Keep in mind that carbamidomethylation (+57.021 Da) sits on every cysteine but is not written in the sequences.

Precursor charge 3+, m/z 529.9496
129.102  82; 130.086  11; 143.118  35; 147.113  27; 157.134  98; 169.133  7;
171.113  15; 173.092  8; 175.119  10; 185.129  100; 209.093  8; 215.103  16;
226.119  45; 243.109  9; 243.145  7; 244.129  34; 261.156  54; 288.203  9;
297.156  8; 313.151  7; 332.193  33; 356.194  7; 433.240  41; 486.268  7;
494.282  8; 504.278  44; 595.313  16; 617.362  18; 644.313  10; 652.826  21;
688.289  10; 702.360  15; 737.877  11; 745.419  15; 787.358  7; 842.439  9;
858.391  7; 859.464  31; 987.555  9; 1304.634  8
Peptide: IAVDSDKNQLATANK
Confidence: firm
Modifications: none | Theoretical neutral mass: 1586.8264 Da | Precursor mass error: +0.4 ppm | Matched intensity: 87% | Bonds covered: 13 of 14 | Source protein: Peroxisomal bifunctional enzyme (EHHADH, Q08426) | Location: 324-338 | Taxon: Homo sapiens
Peak identities: 129.102: y1-H2O | 130.086: y1-NH3 | 143.118: internal AV-CO | 147.113: y1 | 157.134: a2 | 171.113: internal AV | 173.092: internal AT | 185.129: b2 | 215.103: internal VD | 243.109: internal NQ | 243.145: y2-H2O | 244.129: y2-NH3 | 261.156: y2 | 332.193: y3 | 356.194: internal NQL | 433.240: y4 | 486.268: y5-H2O | 494.282: y9^2+ | 504.278: y5 | 595.313: y11^2+ | 617.362: y6 | 644.313: y12-NH3^2+ | 652.826: y12^2+ | 702.360: y13^2+ | 737.877: y14^2+ | 745.419: y7 | 842.439: y8-NH3 | 859.464: y8 | 987.555: y9 | 1304.634: y12

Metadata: organism=Homo sapiens. Experimental condition: clinical group: histologically normal; time: fetal; material: liver; extract: basic reversed-phase peptide fractionation; method: basic reversed-phase fractionation, LTQ Orbitrap Elite; fraction: 22. Fragmentation was carried out by HCD.